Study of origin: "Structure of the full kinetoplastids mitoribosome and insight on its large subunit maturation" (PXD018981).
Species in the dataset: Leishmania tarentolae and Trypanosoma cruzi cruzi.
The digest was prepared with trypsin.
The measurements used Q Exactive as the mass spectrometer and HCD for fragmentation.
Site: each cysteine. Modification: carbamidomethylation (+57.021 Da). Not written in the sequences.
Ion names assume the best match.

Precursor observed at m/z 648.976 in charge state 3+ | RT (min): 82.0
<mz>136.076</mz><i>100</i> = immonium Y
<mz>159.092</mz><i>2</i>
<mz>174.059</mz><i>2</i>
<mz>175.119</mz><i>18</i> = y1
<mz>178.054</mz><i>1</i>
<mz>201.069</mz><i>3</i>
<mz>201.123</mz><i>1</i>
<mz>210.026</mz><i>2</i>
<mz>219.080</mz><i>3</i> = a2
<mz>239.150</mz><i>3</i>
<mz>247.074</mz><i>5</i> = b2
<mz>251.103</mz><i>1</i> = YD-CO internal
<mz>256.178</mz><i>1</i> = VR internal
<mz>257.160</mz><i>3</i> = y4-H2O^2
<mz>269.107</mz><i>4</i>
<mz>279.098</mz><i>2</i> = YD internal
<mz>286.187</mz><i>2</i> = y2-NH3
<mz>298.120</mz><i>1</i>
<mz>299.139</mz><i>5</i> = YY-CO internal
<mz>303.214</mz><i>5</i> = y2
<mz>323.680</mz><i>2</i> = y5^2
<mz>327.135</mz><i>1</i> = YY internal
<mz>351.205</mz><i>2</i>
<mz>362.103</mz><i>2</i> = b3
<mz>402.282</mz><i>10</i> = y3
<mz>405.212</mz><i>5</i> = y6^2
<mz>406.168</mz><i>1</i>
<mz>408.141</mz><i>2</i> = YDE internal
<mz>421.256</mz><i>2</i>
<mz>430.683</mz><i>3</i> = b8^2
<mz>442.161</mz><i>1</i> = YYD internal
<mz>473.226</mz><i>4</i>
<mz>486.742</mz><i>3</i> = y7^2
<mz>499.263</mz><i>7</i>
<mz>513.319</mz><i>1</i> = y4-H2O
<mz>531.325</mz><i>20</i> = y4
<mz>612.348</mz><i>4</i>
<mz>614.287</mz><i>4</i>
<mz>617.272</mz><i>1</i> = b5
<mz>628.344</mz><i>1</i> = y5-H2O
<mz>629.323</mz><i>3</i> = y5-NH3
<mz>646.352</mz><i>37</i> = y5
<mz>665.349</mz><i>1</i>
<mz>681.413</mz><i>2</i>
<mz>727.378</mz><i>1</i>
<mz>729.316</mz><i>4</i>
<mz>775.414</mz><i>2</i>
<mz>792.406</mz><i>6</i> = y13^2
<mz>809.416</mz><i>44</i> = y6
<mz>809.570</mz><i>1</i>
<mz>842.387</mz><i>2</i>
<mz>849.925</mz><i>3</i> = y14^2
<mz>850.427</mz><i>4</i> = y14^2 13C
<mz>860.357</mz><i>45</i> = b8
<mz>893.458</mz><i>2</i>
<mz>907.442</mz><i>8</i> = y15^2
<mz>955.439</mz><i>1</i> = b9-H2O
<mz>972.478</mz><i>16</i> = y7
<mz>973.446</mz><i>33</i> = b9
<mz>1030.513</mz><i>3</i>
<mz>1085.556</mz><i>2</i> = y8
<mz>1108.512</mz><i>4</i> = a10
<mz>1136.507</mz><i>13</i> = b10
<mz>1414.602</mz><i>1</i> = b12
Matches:
#1 MDDVRAGDIYYDEVKR (confidence 99%)
PTMs: none
Elemental formula: C83H129N23O29S
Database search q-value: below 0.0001
From protein: Pentacotripeptide-repeat region of PRORP domain-containing protein (LtaPh_2904451, A0A640KL19)
Residues: 462-477
Order not shown by the fragments: V4-R5, A6-D8
Likely co-fragmented peptide: MHHLDWQFGK/2 at m/z 649.81, with b2 269.107, y3 351.205, b3 406.168, y7 893.458, y8 1030.513